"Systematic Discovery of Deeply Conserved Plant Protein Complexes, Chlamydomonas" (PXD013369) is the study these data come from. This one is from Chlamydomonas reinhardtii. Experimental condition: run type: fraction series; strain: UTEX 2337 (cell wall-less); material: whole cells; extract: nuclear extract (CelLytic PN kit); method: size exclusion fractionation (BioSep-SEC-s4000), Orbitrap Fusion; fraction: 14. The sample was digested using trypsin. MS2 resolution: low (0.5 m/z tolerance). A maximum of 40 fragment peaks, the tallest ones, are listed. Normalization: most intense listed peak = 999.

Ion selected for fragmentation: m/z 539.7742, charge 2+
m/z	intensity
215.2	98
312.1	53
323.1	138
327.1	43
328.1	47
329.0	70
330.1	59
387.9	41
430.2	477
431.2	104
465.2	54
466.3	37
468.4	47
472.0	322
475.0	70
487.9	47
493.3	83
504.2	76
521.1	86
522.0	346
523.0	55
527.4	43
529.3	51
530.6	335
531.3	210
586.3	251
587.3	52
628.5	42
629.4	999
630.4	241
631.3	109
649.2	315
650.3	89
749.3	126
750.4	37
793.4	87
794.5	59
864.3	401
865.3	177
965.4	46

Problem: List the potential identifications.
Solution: LTDYGVPEGK (confident)

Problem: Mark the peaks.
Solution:
y4	430.2
y8	864.3
p-18^2+	530.6
b6	649.2
y6	586.3
y8 M+1	865.3
y7	749.3
y4 M+1	431.2
b2	215.2
b6 M+1	650.3
b4	493.3
b3	330.1
a4	465.2
b3-18	312.1
y6 M+1	587.3
y5	529.3
y9	965.4
y7 M+1	750.4

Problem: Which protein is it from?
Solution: Phosphofructokinase domain-containing protein (CHLRE_12g553250v5, A8IYM0), residues 180 to 189.

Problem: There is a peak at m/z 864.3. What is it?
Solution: m/z 864.3, ion y8, the last 8 residues (DYGVPEGK), charge 1+.

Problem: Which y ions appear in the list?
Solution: y4, y5, y6, y7, y8 and y9.